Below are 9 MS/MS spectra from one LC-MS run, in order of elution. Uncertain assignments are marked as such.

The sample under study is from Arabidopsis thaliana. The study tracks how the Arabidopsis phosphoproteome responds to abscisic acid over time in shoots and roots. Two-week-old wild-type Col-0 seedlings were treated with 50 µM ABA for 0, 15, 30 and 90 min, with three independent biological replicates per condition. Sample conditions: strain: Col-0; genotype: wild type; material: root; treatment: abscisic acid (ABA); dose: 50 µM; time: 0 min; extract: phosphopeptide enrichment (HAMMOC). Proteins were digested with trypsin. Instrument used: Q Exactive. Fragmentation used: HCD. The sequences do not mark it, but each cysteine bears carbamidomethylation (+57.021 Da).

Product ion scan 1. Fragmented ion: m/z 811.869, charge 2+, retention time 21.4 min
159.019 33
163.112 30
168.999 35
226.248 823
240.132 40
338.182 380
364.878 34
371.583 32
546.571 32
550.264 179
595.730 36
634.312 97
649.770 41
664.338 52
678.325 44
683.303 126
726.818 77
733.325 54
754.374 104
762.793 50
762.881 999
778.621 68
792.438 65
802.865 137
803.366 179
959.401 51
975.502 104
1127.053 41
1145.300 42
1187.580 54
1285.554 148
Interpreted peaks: 338.182 [y2] | 550.264 [y4] | 959.401 [y7] | 683.303 [y11²⁺] | 726.818 [y12²⁺] | 664.338 [b7] | 792.438 [b8] | 1285.554 [b12] | 733.325 [y6-H3PO4] | 634.312 [y11-H3PO4²⁺] | 240.132 [b3-H2O] | 975.502 [b10-H3PO4] | 1187.580 [b12-H3PO4] | 762.881 [parent-H3PO4²⁺] | 802.865 [parent-H2O²⁺] | 803.366 [parent-NH3²⁺]
Hits:
  LGSPATHKNS(+79.97)PDYR	90%
Formula: C66H104N21O25P
Theoretical neutral mass: 1621.7250 Da
Matched intensity: 65%
Bond coverage: 6 of 13
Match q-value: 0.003
Protein's organism: Arabidopsis thaliana

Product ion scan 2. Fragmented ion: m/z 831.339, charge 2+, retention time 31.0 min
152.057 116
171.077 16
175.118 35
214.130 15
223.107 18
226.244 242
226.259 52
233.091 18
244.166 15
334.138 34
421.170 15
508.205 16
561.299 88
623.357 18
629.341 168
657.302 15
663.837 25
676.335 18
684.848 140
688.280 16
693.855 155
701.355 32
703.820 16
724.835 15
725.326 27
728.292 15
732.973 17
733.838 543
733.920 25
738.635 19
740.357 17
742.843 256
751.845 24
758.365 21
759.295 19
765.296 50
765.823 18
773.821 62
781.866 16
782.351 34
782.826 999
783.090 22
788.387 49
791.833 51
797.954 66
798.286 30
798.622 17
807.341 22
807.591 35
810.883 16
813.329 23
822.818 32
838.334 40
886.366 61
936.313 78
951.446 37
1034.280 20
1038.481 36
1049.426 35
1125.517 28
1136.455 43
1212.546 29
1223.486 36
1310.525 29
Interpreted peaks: 175.118 [y1] | 561.299 [y5] | 728.292 [y6] | 886.366 [y8] | 1049.426 [y9] | 1136.455 [y10] | 1223.486 [y11] | 1310.525 [y12] | 701.355 [y7-H3PO4] | 788.387 [y8-H3PO4] | 951.446 [y9-H3PO4] | 1038.481 [y10-H3PO4] | 1125.517 [y11-H3PO4] | 1212.546 [y12-H3PO4] | 657.302 [y13-H3PO4²⁺] | 233.091 [b2-H2O] | 334.138 [b3-H2O] | 421.170 [b4-H2O] | 508.205 [b5-H2O] | 223.107 [a2] | 782.351 [parent-H3PO4²⁺] | 822.818 [parent-NH3²⁺]
Hits:
  YSTSSSYSAS(+79.97)PSTTR	98%
Formula: C65H101N18O31P
Theoretical neutral mass: 1660.6618 Da
Matched intensity: 17%
Bond coverage: 8 of 14
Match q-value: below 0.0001

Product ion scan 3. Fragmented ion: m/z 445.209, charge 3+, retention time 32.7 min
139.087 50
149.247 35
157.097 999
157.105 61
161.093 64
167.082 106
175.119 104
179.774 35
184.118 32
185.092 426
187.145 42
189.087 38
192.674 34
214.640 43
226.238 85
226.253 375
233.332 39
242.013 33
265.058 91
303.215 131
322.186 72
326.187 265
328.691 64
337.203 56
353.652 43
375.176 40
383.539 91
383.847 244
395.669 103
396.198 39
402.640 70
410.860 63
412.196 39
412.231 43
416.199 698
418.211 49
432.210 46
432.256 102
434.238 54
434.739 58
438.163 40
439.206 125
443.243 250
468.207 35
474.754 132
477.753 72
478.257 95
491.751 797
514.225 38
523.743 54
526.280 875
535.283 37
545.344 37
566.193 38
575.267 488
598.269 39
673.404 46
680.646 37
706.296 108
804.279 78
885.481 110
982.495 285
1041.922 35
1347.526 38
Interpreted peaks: 175.119 [y1] | 303.215 [y2] | 432.256 [y3] | 545.344 [y4] | 673.404 [y5] | 337.203 [y5²⁺] | 885.481 [y7] | 443.243 [y7²⁺] | 575.267 [y9²⁺] | 383.847 [y9³⁺] | 416.199 [y10³⁺] | 185.092 [b2] | 328.691 [y5-NH3²⁺] | 434.238 [y7-H2O²⁺] | 477.753 [y8-H3PO4²⁺] | 526.280 [y9-H3PO4²⁺] | 167.082 [b2-H2O] | 157.097 [a2] | 439.206 [parent-H2O³⁺] | 265.058 [internal PS(+79.97)] | 434.739 [y7-H2O²⁺ iso1]
Hits:
  SPPS(+79.97)PDQIEKR	99%
Formula: C53H89N16O22P
Theoretical neutral mass: 1332.6075 Da
Matched intensity: 57%
Bond coverage: 8 of 10
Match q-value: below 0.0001

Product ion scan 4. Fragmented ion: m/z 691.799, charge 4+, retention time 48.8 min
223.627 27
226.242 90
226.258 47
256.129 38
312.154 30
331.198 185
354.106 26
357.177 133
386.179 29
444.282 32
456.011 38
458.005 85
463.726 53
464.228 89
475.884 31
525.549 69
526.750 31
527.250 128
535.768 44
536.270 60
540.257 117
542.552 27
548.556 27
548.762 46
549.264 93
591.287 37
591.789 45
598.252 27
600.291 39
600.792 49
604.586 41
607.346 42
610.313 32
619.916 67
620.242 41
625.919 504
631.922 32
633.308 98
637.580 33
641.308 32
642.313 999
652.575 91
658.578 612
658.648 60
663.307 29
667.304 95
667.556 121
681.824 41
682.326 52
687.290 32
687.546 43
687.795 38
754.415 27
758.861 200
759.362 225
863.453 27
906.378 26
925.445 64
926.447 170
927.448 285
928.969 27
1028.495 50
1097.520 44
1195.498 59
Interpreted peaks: 331.198 [y3] | 444.282 [y4] | 607.346 [y5] | 754.415 [y6] | 386.179 [b4] | 475.884 [b14³⁺] | 906.378 [b18-H3PO4²⁺] | 667.304 [parent-H3PO4⁴⁺] | 687.546 [parent-NH3⁴⁺] | 667.556 [parent-H3PO4⁴⁺ iso1] | 687.795 [parent-NH3⁴⁺ iso1]
Hits:
  RGGDVESGKSEHADSDS(+79.97)DTFYIPSK	30%
  RGGDVESGKSEHADS(+79.97)DSDTFYIPSK	30%
  RGGDVESGKS(+79.97)EHADSDSDTFYIPSK	15%
  RGGDVES(+79.97)GKSEHADSDSDTFYIPSK	10%
  another sequence or form	15%
Too few site-determining ions to place the modification firmly.

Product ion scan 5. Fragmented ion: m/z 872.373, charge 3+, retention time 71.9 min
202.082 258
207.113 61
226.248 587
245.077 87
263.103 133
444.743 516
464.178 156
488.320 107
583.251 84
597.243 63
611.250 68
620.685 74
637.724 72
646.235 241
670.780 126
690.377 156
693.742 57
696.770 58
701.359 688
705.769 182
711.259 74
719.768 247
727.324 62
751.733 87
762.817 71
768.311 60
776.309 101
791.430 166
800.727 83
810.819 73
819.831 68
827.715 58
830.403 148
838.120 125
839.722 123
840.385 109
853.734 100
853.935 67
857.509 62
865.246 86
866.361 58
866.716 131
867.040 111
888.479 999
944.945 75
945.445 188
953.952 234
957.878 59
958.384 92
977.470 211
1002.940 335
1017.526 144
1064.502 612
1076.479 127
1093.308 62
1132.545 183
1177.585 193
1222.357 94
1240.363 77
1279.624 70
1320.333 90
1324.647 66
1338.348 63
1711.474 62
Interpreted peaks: 701.359 [y6] | 830.403 [y7] | 977.470 [y8] | 1064.502 [y9] | 1177.585 [y10] | 1324.647 [y11] | 646.235 [b10²⁺] | 719.768 [b11²⁺] | 776.309 [b12²⁺] | 819.831 [b13²⁺] | 957.878 [b15²⁺] | 840.385 [y14-NH3²⁺] | 597.243 [b10-H3PO4²⁺] | 637.724 [b10-NH3²⁺] | 670.780 [b11-H3PO4²⁺] | 711.259 [b11-NH3²⁺] | 727.324 [b12-H3PO4²⁺] | 810.819 [b13-H2O²⁺] | 839.722 [parent-H3PO4³⁺] | 958.384 [b15²⁺ iso1]
Hits:
  (+42.01)-T(+79.97)KNSNHDENEFISFEPNQNTK	55%
  (+42.01)-TKNS(+79.97)NHDENEFISFEPNQNTK	35%
Too few site-determining ions to place the modification firmly.

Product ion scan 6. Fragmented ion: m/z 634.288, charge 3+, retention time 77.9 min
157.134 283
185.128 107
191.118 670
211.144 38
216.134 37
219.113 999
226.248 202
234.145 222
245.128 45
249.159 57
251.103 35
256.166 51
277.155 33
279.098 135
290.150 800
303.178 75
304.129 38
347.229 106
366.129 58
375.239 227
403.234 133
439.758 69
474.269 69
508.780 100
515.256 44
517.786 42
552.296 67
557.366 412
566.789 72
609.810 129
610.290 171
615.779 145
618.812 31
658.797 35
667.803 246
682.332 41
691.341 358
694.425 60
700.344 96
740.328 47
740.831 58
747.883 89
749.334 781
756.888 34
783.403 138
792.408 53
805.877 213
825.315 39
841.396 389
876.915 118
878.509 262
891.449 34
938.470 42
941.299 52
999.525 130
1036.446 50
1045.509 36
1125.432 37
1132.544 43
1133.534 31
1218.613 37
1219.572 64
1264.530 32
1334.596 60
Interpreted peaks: 303.178 [y2] | 515.256 [y4] | 1036.446 [y9] | 615.779 [y11²⁺] | 740.831 [y13²⁺] | 938.470 [y9-H3PO4] | 566.789 [y11-H3PO4²⁺] | 304.129 [b3-H2O]
Hits:
  SSFVSYPPPGSIS(+79.97)PDQR	70%
  SSFVSYPPPGS(+79.97)ISPDQR	20%
Too few site-determining ions to place the modification firmly.

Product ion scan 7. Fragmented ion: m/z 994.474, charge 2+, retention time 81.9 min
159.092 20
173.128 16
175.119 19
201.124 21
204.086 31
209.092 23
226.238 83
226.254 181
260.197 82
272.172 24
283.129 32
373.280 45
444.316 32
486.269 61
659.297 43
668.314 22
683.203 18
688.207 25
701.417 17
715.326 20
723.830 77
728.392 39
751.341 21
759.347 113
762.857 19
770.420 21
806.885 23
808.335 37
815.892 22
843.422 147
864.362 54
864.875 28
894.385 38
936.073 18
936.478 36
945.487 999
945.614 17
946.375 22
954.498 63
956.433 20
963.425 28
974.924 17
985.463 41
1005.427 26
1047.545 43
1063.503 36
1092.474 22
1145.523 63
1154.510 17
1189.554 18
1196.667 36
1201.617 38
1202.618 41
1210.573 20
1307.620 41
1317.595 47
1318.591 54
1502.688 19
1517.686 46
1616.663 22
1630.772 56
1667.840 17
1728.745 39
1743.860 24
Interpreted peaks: 260.197 [y2] | 373.280 [y3] | 444.316 [y4] | 701.417 [y6] | 1145.523 [y10] | 1502.688 [y13] | 486.269 [b4] | 728.392 [b6] | 843.422 [b7] | 1063.503 [b9] | 808.335 [b14²⁺] | 1728.745 [b15] | 864.875 [b15²⁺] | 1047.545 [y10-H3PO4] | 1189.554 [b11-H3PO4] | 1318.591 [b12-H3PO4] | 723.830 [b13-H3PO4²⁺] | 1517.686 [b14-H3PO4] | 759.347 [b14-H3PO4²⁺] | 1630.772 [b15-H3PO4] | 815.892 [b15-H3PO4²⁺] | 1743.860 [b16-H3PO4] | 945.487 [parent-H3PO4²⁺] | 985.463 [parent-H2O²⁺]
Hits:
  TRLDLEDGYGS(+79.97)EQALIK	99%
Formula: C82H135N22O33P
Theoretical neutral mass: 1986.9300 Da
Matched intensity: 62%
Bond coverage: 8 of 16
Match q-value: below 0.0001

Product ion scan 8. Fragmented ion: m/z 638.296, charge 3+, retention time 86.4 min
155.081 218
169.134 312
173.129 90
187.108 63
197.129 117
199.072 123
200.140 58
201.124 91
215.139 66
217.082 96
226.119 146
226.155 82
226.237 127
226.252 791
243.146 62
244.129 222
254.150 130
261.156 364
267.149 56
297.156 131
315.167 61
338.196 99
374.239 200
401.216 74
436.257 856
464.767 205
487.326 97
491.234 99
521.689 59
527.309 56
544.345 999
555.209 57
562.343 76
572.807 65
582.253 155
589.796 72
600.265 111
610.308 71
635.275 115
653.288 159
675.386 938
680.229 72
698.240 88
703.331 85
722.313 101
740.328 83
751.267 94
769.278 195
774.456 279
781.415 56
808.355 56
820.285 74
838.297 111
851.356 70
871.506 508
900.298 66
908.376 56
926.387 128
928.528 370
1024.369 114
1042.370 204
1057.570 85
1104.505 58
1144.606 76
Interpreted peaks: 261.156 [y2] | 374.239 [y3] | 487.326 [y4] | 544.345 [y5] | 675.386 [y6] | 338.196 [y6²⁺] | 774.456 [y7] | 871.506 [y8] | 436.257 [y8²⁺] | 928.528 [y9] | 464.767 [y9²⁺] | 1057.570 [y10] | 1144.606 [y11] | 572.807 [y11²⁺] | 244.129 [b3] | 315.167 [b4] | 698.240 [b7] | 769.278 [b8] | 1042.370 [b11] | 243.146 [y2-H2O] | 226.119 [b3-H2O] | 297.156 [b4-H2O] | 600.265 [b7-H3PO4] | 680.229 [b7-H2O] | 751.267 [b8-H2O] | 838.297 [b9-H2O] | 1024.369 [b11-H2O] | 155.081 [internal GP] | 169.134 [internal PV-CO] | 197.129 [internal PV] | 199.072 [internal SE-H2O] | 217.082 [internal SE] | 254.150 [internal GPV]
Hits:
  AATAS(+79.97)SEASEGPVMGLINK	45%
  AATASS(+79.97)EASEGPVMGLINK	45%
  AAT(+79.97)ASSEASEGPVMGLINK	10%
Too few site-determining ions to place the modification firmly.

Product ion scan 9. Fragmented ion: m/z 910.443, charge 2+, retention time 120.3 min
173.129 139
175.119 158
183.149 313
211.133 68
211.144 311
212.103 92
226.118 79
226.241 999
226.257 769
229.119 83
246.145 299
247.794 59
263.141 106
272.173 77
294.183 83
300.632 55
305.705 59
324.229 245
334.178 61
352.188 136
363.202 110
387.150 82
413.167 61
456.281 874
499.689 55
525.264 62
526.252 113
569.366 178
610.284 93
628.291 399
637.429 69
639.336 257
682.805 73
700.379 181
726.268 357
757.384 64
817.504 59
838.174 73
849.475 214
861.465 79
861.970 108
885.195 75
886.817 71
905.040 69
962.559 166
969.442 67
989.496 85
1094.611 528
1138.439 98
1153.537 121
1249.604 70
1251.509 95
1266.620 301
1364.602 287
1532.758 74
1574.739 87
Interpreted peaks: 246.145 [y2] | 456.281 [y4] | 569.366 [y5] | 1094.611 [y10] | 726.268 [b6] | 1138.439 [b10] | 1251.509 [b11] | 1364.602 [b12] | 1574.739 [b14] | 229.119 [y2-NH3] | 387.150 [b4-H3PO4] | 628.291 [b6-H3PO4] | 1153.537 [b11-H3PO4] | 1266.620 [b12-H3PO4] | 324.229 [internal LLP] | 413.167 [internal PEGE] | 526.252 [internal PEGEL] | 639.336 [internal PEGELL]
Hits:
  TESS(+79.97)LQPEGELLPIIN	50%
  TES(+79.97)SLQPEGELLPIIN	25%
  T(+79.97)ESSLQPEGELLPIIN	15%
Too few site-determining ions to place the modification firmly.